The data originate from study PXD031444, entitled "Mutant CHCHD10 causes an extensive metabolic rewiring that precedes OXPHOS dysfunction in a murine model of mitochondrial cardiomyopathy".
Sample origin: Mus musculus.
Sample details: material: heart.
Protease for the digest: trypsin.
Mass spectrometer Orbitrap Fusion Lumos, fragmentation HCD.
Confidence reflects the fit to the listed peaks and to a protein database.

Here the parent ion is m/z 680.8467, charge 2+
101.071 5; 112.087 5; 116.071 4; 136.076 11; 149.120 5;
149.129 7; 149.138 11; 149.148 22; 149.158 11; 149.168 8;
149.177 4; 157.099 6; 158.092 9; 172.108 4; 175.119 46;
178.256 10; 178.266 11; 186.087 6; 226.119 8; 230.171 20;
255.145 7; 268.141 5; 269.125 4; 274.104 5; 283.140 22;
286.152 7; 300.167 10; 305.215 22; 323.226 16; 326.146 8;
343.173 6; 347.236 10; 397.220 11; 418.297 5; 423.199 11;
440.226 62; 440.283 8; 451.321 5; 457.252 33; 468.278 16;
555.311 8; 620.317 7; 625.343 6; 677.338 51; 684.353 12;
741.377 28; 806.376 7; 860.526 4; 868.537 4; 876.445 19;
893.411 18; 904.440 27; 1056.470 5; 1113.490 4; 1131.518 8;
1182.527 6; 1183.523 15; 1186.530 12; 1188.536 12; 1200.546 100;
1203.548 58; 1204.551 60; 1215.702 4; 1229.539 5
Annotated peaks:
* 175.119 = y1 +R
* 457.252 = y4 +PGQ
* 620.317 = y5 +Y
* 677.338 = y6 +G
* 806.376 = y7 +E
* 893.411 = y8 +S
* 468.278 = b1 +(tmtpro)-Y
* 555.311 = b2 +S
* 684.353 = b3 +E
* 741.377 = b4 +G
* 904.440 = b5 +Y
* 158.092 = y1-NH3
* 286.152 = y2-NH3
* 343.173 = y3-NH3
* 440.226 = y4-NH3
* 440.283 = a1
* 876.445 = a5
* 274.104 = internal-SEG
* 283.140 = internal-PGQ
* 101.071 = Imm-Q
* 112.087 = Imm-R-NH3
* 136.076 = Imm-Y
* 305.215 = tag ion
Plausible peptides:
- (tmtpro)-YSEGYPGQR, probability 0.99
Mods: a TMTpro tag on the N-terminus
Chemical formula: C54[13C]7H90N14[15N]2O19
Error: +3.3 ppm
Backbone bonds with an ion: 6 of 8
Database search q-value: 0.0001
Protein: Serine hydroxymethyltransferase, cytosolic (Shmt1, P50431)
Organism: Mus musculus